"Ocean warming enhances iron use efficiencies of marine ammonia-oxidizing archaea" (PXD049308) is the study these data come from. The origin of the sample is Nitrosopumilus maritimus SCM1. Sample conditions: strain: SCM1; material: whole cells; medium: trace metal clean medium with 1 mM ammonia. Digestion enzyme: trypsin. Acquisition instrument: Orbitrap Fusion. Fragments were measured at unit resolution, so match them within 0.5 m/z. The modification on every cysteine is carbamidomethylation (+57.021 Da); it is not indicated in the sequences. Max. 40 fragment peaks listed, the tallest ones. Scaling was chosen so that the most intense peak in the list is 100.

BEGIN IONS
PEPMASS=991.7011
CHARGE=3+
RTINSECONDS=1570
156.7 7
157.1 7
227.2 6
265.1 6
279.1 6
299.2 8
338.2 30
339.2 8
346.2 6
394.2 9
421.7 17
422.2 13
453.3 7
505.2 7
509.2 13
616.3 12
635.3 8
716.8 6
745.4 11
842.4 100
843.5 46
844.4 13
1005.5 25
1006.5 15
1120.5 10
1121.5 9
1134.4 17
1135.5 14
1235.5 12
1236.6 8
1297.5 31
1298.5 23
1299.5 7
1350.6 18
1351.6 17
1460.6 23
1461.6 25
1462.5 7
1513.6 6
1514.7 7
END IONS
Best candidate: YEDETHDEDYYYDDDYPEYDYR
Confidence: 0.98
Lower-ranked matches: none found
PTMs: none
Theoretical neutral mass: 2972.0733 Da
Error: +2.7 ppm
Taxon: Nitrosopumilus maritimus
Order taken from the database: Y1-D9, Y21-R22
Explained peaks:
* 842.4 = y6
* 843.5 = y6 iso1
* 1297.5 = b10
* 338.2 = y2
* 1461.6 = b11 iso1
* 1005.5 = y7
* 1460.6 = b11
* 1298.5 = b10 iso1
* 1350.6 = y10
* 421.7 = y6++
* 1134.4 = b9
* 1351.6 = y10 iso1
* 1006.5 = y7 iso1
* 1135.5 = b9 iso1
* 509.2 = a4
* 1235.5 = y9
* 616.3 = y4
* 745.4 = y5
* 1120.5 = y8
* 1121.5 = y8 iso1
* 1236.6 = y9 iso1
* 1514.7 = y11 iso1
* 157.1 = y1-H2O
* 453.3 = y3
* 1513.6 = y11
* 227.2 = y3++
* 265.1 = a2